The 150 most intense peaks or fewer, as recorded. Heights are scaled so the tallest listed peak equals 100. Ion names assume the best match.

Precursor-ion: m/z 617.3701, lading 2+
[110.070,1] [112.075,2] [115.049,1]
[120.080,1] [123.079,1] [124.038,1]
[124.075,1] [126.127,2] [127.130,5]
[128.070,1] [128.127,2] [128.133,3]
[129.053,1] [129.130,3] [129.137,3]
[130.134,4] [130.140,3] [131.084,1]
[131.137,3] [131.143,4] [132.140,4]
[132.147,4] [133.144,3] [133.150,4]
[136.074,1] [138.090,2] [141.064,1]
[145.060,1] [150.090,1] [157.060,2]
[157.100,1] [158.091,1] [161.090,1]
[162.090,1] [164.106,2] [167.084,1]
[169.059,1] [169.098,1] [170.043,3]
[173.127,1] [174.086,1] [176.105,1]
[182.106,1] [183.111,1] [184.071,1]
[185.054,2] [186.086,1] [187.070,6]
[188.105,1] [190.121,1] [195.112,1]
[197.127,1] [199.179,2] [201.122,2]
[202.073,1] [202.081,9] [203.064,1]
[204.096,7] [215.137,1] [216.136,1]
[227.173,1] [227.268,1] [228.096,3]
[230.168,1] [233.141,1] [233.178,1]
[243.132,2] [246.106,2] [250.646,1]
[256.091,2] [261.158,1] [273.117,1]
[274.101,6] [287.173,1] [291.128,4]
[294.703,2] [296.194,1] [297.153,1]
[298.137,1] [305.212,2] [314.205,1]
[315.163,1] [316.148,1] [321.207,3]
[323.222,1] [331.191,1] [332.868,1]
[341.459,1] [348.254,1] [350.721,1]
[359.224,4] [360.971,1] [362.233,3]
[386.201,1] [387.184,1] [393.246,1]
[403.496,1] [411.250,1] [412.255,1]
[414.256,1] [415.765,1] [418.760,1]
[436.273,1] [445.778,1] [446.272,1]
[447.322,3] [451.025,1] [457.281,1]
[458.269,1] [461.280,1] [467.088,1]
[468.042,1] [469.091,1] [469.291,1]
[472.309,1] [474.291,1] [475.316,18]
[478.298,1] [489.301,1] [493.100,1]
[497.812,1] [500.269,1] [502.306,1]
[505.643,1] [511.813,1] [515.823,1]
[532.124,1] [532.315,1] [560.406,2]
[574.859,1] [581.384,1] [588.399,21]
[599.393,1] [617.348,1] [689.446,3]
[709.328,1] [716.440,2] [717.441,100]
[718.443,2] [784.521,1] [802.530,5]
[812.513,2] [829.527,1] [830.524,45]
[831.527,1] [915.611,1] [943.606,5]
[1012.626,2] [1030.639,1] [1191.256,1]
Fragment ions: 204.096: y2, 291.128: y3, 362.233: b1, 475.316: b2, 588.399: b3, 717.441: b4, 830.524: b5, 943.606: b6, 1030.639: b7, 186.086: y2-H2O, 187.070: y2-NH3, 273.117: y3-H2O, 274.101: y3-NH3, 386.201: y4-H2O, 387.184: y4-NH3, 500.269: y5-NH3, 812.513: b5-H2O, 1012.626: b7-H2O, 447.322: a2, 560.406: a3, 689.446: a4, 802.530: a5, 915.611: a6, 173.127: internal IS-CO, 174.086: internal SN-CO, 183.111: internal IS-H2O, 184.071: internal SN-H2O, 199.179: internal LI-CO, 201.122: internal IS, 202.081: internal SN, 215.137: internal IE-CO, 227.173: internal LI, 243.132: internal IE, 296.194: internal IIS-H2O, 297.153: internal ISN-H2O, 314.205: internal IIS, 315.163: internal ISN, 305.212: tag ion, 126.127: reporter ion, 127.130: reporter ion, 128.127: reporter ion, 128.133: reporter ion, 129.130: reporter ion, 129.137: reporter ion, 130.134: reporter ion, 130.140: reporter ion, 131.137: reporter ion, 131.143: reporter ion, 132.140: reporter ion, 132.147: reporter ion, 133.144: reporter ion, 133.150: reporter ion, 718.443: b4 isotope, 831.527: b5 isotope
Ranking:
- (tmtpro)-GLIEIISNA, probability 0.99
PTMs: a TMTpro tag on the N-terminus; Molecular formula: C49[13C]7H97N11[15N]2O17; Theoretical neutral mass: 1232.7301 Da; Precursor mass error: -3.6 ppm; Bonds covered: 7 of 8; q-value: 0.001; Protein match: U5 small nuclear ribonucleoprotein 200 kDa helicase (SNRNP200, O75643); Neutral mass: 1232.726 Da; Peptide ends: one end was not made by the enzyme; Order not fixed by the main ion series: N8-A9

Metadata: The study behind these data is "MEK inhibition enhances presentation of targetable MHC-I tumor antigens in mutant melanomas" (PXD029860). The sample was prepared from Homo sapiens. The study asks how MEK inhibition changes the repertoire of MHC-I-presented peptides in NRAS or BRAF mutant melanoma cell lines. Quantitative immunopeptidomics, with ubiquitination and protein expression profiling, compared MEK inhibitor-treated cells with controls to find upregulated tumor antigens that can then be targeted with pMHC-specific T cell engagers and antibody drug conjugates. Conditions of this sample: strain: SK-MEL-5; material: melanoma cells. The proteins were cleaved with trypsin. The measurements used Orbitrap Exploris 480 as the mass spectrometer and HCD for fragmentation.